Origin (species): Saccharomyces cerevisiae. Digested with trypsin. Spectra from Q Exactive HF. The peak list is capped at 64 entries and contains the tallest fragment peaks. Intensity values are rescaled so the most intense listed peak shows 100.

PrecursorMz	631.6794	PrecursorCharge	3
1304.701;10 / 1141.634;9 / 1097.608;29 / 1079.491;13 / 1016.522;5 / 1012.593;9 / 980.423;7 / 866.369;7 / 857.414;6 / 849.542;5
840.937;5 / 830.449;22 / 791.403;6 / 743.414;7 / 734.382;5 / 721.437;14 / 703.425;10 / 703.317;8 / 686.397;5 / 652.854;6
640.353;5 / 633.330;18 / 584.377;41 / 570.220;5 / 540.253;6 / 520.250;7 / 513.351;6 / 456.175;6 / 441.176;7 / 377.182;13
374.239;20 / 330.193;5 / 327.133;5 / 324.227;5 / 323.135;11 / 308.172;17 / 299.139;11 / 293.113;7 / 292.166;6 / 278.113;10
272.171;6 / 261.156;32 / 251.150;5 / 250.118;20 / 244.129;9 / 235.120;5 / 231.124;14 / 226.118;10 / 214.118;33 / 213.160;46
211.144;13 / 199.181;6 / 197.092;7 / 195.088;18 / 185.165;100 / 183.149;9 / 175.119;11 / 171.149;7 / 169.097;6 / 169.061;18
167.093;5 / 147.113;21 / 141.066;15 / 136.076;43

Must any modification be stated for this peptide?
None to report.

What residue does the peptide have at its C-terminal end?
Lysine (K)

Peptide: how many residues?
Number of residues: 15.

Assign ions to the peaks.
a2 (185.17), b2 (213.16), immonium Y (136.08), y5 (584.38), int. VN (214.12), y2 (261.16), y1 (147.11), int. NY-CO (250.12), y3 (374.24), y6 (721.44), int. PI (211.14), int. VNY (377.18), int. YY-CO (299.14), int. NY (278.11), y10 (1304.70), y9 (1141.63), y8 (1012.59), int. PI-CO (183.15), y2-NH3 (244.13), int. NYY (441.18), int. YE (293.11), y12++ (791.40), int. YYE (456.18), y10++ (652.85), int. YK (292.17), int. YY (327.13), int. HP (235.12), y11++ (734.38), y13++ (840.94), int. NYYE (570.22), int. PII (324.23)

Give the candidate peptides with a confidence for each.
1. LVVNYYEYKHPIINK, 0.99

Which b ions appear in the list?
b2.

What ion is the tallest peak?
That peak, m/z 185.165, is a2: the first 2 residues (LV), charge 1+, minus CO.